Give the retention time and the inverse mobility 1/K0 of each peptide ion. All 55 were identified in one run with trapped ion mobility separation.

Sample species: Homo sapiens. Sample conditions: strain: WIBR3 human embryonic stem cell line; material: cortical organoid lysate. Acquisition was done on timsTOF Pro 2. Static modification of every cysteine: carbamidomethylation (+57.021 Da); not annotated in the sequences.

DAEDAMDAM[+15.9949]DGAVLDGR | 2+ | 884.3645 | 44.2 min | 1.039
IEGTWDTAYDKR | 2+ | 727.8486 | 26.8 min | 0.957
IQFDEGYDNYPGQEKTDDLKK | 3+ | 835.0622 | 38.1 min | 0.951
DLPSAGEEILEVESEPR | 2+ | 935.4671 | 64.9 min | 1.106
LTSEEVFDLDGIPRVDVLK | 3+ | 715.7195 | 73.7 min | 0.852
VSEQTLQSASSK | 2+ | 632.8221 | 13.8 min | 0.886
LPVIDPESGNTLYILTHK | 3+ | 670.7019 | 66.6 min | 0.909
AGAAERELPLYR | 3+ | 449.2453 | 28.5 min | 0.709
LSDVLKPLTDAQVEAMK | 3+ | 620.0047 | 56.2 min | 0.860
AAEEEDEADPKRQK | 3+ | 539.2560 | 3.7 min | 0.743
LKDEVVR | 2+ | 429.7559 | 7.2 min | 0.762
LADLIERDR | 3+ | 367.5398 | 23.6 min | 0.701
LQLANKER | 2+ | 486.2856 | 6.8 min | 0.839
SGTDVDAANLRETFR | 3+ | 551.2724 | 36.9 min | 0.805
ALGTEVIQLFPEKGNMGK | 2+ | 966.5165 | 59.6 min | 1.104
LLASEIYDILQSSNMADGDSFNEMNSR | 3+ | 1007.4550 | 93.2 min | 0.984
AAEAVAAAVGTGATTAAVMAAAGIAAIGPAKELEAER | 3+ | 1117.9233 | 97.1 min | 1.274
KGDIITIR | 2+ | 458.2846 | 19.4 min | 0.793
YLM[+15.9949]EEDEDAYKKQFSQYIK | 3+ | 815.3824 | 49.9 min | 0.964
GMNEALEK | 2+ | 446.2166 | 11.5 min | 0.762
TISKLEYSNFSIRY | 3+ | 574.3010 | 52.5 min | 0.807
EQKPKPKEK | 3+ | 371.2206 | 8.3 min | 0.695
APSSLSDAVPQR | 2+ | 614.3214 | 26.1 min | 0.888
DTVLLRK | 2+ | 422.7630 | 12.1 min | 0.757
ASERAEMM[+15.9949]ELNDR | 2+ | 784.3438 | 16.4 min | 0.987
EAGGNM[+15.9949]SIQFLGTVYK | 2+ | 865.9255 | 55.7 min | 1.043
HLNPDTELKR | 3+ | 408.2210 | 10.9 min | 0.697
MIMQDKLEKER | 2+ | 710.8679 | 17.9 min | 0.978
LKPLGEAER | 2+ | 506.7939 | 10.8 min | 0.841
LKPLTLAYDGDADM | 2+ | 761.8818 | 57.2 min | 0.991
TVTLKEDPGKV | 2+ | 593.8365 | 18.9 min | 0.879
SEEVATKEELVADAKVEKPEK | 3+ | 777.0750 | 27.1 min | 0.997
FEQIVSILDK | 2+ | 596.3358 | 58.1 min | 0.883
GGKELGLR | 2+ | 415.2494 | 7.4 min | 0.749
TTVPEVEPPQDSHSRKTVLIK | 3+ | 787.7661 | 32.8 min | 0.937
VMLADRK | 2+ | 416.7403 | 6.4 min | 0.761
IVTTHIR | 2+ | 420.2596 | 8.0 min | 0.770
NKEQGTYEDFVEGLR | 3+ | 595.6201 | 47.9 min | 0.849
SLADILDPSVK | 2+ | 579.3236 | 59.5 min | 0.852
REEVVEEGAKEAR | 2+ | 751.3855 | 8.5 min | 1.024
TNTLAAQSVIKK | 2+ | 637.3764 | 18.1 min | 0.937
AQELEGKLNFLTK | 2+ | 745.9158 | 46.2 min | 0.993
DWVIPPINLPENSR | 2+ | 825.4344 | 74.2 min | 1.020
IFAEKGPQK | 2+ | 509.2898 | 8.4 min | 0.820
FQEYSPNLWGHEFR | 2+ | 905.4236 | 54.0 min | 1.065
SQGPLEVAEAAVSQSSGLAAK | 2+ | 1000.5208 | 66.9 min | 1.097
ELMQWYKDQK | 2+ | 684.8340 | 33.5 min | 0.967
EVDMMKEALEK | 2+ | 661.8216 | 35.0 min | 0.934
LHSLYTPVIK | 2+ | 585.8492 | 35.3 min | 0.874
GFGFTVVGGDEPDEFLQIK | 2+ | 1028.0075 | 81.2 min | 1.134
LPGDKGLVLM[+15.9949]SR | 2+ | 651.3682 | 30.8 min | 0.932
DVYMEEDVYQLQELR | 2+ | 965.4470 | 66.5 min | 1.094
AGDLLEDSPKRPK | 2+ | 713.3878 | 15.5 min | 0.976
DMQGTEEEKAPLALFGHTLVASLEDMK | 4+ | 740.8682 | 91.8 min | 0.993
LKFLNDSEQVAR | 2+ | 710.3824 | 33.1 min | 0.995